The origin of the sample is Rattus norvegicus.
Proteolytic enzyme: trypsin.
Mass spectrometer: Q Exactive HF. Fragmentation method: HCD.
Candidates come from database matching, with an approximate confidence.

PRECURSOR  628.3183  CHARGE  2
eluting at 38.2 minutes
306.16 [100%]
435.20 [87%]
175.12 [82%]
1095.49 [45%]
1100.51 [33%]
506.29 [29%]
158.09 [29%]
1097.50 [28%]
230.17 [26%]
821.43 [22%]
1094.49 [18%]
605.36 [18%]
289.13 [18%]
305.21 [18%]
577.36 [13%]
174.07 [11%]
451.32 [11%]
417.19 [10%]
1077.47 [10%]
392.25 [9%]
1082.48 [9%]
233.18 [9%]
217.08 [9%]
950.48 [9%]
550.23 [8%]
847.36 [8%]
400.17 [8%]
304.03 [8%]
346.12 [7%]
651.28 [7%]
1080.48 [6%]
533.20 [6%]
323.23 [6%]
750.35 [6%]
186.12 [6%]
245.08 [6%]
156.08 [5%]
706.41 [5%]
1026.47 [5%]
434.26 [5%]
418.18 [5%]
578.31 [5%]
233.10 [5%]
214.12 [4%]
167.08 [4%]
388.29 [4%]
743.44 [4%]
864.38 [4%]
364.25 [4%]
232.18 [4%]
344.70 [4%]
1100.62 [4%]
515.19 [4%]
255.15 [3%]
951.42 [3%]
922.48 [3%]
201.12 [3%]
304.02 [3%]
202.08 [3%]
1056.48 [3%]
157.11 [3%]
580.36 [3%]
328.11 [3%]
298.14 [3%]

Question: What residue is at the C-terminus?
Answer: The residue is arginine (R).

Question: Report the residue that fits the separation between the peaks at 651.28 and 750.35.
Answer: Between the peaks lies a gap of 99.07, matching valine (V), for which the residue mass is 99.07.

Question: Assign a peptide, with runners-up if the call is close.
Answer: [TMTpro]-SNVTDEMR, high, 99%

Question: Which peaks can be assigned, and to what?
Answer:
mz,ion
157.11,y1-H2O
158.09,y1-NH3
175.12,y1
186.12,int(NV-CO)
201.12,int(VT)
214.12,int(NV)
217.08,int(TD)
245.08,int(DE)
289.13,y2-NH3
305.21,cleaved tag
306.16,y2
328.11,int(TDE-H2O)
346.12,int(TDE)
364.25,a1
392.25,b1
417.19,y3-H2O
418.18,y3-NH3
435.20,y3
506.29,b2
533.20,y4-NH3
550.23,y4
577.36,a3
605.36,b3
651.28,y5
706.41,b4
750.35,y6
821.43,b5
847.36,y7-NH3
864.38,y7
922.48,a6
950.48,b6

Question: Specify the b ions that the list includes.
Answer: b1, b2, b3, b4, b5 and b6.